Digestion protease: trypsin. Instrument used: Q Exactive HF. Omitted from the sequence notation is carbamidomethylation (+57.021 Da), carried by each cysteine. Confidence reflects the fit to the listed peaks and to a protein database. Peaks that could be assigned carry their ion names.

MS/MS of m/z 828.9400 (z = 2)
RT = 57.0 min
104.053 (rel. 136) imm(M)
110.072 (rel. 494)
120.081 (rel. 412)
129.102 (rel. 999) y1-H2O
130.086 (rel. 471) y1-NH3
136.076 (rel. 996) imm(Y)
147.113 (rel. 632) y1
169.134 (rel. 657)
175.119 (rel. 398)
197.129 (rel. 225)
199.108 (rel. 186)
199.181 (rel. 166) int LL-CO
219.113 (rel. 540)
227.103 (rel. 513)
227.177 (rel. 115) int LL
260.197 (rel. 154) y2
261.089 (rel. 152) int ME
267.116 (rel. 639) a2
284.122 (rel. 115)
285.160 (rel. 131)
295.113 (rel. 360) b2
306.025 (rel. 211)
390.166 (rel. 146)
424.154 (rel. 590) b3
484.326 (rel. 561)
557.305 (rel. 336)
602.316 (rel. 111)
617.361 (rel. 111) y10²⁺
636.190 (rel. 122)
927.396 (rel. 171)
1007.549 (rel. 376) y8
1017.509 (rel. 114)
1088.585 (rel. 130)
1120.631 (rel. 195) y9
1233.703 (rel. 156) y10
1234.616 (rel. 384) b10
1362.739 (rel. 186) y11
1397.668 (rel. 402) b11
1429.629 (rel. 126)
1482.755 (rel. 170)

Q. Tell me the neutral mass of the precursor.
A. 1655.865 Da, obtained as 2 × (m/z − 1.00728).

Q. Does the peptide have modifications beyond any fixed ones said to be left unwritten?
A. No modification to report.

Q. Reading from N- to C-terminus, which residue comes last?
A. Lysine, K.

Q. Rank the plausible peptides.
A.
#1 YMELLALRDEYIK - confident, 99%